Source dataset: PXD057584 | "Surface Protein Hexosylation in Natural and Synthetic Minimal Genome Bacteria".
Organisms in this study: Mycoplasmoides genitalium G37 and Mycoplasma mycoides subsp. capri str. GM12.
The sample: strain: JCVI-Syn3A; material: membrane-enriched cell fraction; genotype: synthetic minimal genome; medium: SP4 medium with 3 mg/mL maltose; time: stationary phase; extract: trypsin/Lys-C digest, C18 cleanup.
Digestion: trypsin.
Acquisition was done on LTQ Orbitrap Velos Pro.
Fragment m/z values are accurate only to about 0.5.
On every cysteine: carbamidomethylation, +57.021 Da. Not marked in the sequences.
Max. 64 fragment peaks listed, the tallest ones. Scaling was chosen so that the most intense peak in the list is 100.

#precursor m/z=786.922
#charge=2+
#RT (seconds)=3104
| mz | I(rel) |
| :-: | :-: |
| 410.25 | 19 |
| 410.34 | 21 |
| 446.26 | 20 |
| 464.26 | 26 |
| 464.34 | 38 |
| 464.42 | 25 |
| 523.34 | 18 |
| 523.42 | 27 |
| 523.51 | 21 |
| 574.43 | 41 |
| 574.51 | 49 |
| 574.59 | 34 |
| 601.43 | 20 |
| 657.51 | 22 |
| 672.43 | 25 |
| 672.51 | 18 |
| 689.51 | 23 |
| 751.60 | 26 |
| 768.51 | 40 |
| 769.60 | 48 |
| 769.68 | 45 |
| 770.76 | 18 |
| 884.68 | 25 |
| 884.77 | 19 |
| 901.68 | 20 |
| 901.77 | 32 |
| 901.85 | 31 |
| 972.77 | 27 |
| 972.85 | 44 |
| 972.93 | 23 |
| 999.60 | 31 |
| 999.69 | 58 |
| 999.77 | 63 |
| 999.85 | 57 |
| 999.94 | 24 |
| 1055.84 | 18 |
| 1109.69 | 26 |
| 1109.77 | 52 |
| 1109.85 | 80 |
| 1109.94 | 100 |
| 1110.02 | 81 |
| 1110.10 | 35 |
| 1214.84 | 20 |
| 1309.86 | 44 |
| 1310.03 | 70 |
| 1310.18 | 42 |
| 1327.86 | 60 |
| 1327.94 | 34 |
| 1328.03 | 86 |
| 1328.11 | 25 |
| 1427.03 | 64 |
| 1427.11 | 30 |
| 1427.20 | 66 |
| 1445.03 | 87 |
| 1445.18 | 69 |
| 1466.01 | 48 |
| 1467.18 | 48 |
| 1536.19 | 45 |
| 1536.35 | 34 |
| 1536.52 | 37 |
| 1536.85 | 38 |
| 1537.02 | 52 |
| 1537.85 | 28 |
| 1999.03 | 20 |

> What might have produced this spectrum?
{"KGYDHAIVDQSIVK": "confident"}

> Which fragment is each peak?
446.26 [b4-H2O or y4], 464.34 [b4], 574.51 [y5], 601.43 [b5], 672.43 [b6], 689.51 [y6], 884.68 [b8], 901.77 [y8], 972.85 [y9], 999.77 [b9], 1109.94 [y10], 1214.84 [b11], 1309.86 [b12-H2O], 1328.03 [b12], 1427.20 [b13], 1445.03 [y13]

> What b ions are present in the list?
b4, b5, b6, b8, b9, b11, b12 and b13.

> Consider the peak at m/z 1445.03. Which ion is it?
The m/z 1445.03 peak is y13, meaning the last 13 residues (GYDHAIVDQSIVK), charge 1+.

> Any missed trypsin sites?
The enzyme failed to cut after K1, giving a count of 1.